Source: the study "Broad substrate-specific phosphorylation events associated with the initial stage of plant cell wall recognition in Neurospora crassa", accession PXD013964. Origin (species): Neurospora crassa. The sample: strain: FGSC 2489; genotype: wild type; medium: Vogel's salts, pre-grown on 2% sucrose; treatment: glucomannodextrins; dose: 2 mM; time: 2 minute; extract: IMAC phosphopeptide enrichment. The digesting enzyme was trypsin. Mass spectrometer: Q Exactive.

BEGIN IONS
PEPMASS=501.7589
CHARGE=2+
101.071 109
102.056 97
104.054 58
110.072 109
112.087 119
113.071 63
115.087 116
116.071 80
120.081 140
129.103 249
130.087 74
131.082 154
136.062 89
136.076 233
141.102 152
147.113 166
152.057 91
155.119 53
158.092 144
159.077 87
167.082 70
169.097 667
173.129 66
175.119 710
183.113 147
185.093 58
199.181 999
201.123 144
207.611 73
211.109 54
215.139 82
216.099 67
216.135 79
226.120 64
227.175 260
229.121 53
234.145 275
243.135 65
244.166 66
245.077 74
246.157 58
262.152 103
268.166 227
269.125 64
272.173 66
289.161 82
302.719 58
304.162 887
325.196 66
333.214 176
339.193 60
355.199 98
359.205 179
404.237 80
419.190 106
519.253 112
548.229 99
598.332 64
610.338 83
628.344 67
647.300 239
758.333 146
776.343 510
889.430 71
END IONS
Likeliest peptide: LIEVEDER
Estimated probability: 99%
Modifications: none | Formula: C42H71N11O17 | Precursor mass error: +0.3 ppm | Matched intensity: 45% | Cleavages seen: 7 of 7 | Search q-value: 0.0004 | From protein: 40S ribosomal protein S6 (NCU08502, V5INQ2) | Position in protein: 15-22 | Taxon: Neurospora crassa | Precursor neutral mass: 1001.503 Da | Residues whose order the peaks leave open: none
Annotation: 199.181 -> a(2) | 304.162 -> y(2) | 175.119 -> y(1) | 776.343 -> y(6) | 227.175 -> b(2) | 647.300 -> y(5) | 758.333 -> y(6)-H2O | 158.092 -> y(1)-NH3 | 112.087 -> immonium R-NH3 | 419.190 -> y(3) | 548.229 -> y(4) | 102.056 -> immonium E | 215.139 -> int(IE-CO) | 245.077 -> int(ED) | 889.430 -> y(7) | 243.135 -> int(IE)